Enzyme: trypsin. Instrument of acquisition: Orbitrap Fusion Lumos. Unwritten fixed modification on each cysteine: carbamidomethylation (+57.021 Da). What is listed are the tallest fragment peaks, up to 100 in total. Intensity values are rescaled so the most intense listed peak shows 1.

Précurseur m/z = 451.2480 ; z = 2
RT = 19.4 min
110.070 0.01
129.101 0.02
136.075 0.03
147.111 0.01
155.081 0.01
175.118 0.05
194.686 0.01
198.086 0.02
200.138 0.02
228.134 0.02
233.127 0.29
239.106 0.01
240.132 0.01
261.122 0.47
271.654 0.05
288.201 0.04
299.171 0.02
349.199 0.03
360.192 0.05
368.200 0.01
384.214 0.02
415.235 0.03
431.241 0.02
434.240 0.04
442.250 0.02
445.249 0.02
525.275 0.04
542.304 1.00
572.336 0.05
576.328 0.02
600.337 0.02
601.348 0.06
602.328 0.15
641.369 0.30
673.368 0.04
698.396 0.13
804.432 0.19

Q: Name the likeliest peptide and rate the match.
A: PYVPAAQR - very high

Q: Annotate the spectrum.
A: 136.075 immonium Y, 175.118 y1, 233.127 a2, 240.132 internal PAA, 261.122 b2, 271.654 y5(2+), 360.192 b3, 445.249 y4, 525.275 y5-NH3, 542.304 y5, 641.369 y6, 804.432 y7

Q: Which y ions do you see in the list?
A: y1, y4, y5, y6 and y7.

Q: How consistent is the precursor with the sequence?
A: Compared with the calculated m/z (451.2482), the error amounts to -0.3 ppm.

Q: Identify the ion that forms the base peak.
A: m/z 542.304 is assigned as y5, that is, the last 5 residues (PAAQR), charge 1+.